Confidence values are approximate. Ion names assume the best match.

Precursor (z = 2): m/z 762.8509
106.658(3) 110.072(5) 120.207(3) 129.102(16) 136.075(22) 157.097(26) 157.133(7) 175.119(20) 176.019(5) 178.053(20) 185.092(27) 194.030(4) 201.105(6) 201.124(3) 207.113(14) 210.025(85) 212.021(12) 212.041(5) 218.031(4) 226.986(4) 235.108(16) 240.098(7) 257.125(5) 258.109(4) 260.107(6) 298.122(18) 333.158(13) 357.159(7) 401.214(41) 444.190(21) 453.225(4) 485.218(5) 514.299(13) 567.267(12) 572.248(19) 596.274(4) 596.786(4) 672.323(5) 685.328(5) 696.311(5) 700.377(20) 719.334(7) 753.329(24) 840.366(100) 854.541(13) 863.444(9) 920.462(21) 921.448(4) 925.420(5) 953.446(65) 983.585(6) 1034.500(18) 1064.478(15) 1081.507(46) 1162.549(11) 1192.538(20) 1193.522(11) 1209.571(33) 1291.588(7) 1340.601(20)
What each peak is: {"y1": 175.119, "y3": 453.225, "y4": 567.267, "y5": 696.311, "y6": 753.329, "y7": 840.366, "y8": 953.446, "y9": 1081.507, "y10": 1209.571, "y11": 1340.601, "y12++": 719.334, "b2": 185.092, "b4": 444.190, "b5": 572.248, "b6": 685.328, "y9-NH3": 1064.478, "y10-NH3": 1192.538, "y10-H2O++": 596.274, "b3-H2O": 298.122, "a2": 157.097, "int(IS)": 201.124, "int(QQ)": 257.125, "int(MQ)": 260.107, "int(PMQ)": 357.159, "int(PMQQ)": 485.218}
What it could be:
  SPMQQISGENFMR (confidence 99%)
Molecular formula: C63H101N19O21S2 | Cleavages seen: 11 of 12 | Neutral mass: 1523.687 Da | Order taken from the database: F11-M12

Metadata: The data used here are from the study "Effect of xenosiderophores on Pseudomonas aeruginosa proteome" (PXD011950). The biological material was derived from Pseudomonas aeruginosa PAO1. Protein digestion was performed with trypsin. For these measurements the instrument was Q Exactive.